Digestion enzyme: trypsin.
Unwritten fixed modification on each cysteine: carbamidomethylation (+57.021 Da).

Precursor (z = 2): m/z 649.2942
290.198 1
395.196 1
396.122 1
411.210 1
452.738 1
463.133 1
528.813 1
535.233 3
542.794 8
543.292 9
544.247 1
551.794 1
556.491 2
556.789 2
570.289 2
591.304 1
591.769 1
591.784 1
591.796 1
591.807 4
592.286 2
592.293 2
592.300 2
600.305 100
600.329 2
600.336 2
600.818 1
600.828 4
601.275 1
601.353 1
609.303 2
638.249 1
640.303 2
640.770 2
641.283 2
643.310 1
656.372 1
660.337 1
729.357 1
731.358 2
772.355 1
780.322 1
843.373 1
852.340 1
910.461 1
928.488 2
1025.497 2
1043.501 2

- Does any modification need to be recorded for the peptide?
  Yes, it is modified: phosphorylation on S3.

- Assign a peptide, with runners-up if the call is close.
    DLS[Phospho]LEVDRDR - 99%

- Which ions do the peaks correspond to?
  395.20: y6++
396.12: b3
535.23: y8++
542.79: y9-H3PO4++
543.29: y9-H3PO4++ isotope
544.25: y4-NH3
591.78: y9++
592.29: y9++ isotope
600.31: precursor-H3PO4++
638.25: b5
640.77: precursor-NH3++
643.31: y5-NH3
660.34: y5
772.36: y6-NH3
852.34: b7
910.46: b8-H3PO4
1025.50: b9-H3PO4

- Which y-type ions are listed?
  y5, y6, y8 and y9.

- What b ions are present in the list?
  b3, b5 and b7.